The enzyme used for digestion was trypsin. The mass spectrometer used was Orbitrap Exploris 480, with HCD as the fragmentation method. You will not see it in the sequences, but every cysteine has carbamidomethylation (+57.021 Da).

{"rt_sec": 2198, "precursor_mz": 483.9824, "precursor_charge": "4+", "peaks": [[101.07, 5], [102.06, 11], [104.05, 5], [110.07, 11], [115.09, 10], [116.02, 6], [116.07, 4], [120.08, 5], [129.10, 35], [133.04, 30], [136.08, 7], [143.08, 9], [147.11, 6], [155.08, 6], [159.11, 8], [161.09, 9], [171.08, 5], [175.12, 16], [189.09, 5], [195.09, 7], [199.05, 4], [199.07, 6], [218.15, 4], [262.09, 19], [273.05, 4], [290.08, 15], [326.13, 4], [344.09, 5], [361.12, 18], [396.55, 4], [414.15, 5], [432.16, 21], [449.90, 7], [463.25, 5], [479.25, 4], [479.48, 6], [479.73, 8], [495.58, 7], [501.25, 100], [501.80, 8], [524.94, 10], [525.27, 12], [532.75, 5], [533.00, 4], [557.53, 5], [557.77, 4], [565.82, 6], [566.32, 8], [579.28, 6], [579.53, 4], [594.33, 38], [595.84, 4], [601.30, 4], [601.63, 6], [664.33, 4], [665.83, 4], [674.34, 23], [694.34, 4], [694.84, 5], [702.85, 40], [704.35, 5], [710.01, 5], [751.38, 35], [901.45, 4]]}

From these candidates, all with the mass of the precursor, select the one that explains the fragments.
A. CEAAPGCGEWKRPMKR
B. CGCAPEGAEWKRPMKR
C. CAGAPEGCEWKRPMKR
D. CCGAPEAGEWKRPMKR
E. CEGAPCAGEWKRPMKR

A, CEAAPGCGEWKRPMKR.

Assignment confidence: 99%
Marked peaks: 175.12 = y1, 565.82 = y8++, 594.33 = y9++, 396.55 = y9+++, 674.34 = y10++, 449.90 = y10+++, 702.85 = y11++, 751.38 = y12++, 501.25 = y12+++, 524.94 = y13+++, 290.08 = b2, 361.12 = b3, 432.16 = b4, 665.83 = y10-NH3++, 694.34 = y11-NH3++, 414.15 = b4-H2O, 133.04 = a1, 262.09 = a2, 479.48 = parent-H2O++++, 479.73 = parent-NH3++++, 115.09 = int(AA-CO), 143.08 = int(AA), 155.08 = int(PG), 102.06 = imm. E, 104.05 = imm. M, 525.27 = y13+++ isotope, 566.32 = y8++ isotope, 694.84 = y11-NH3++ isotope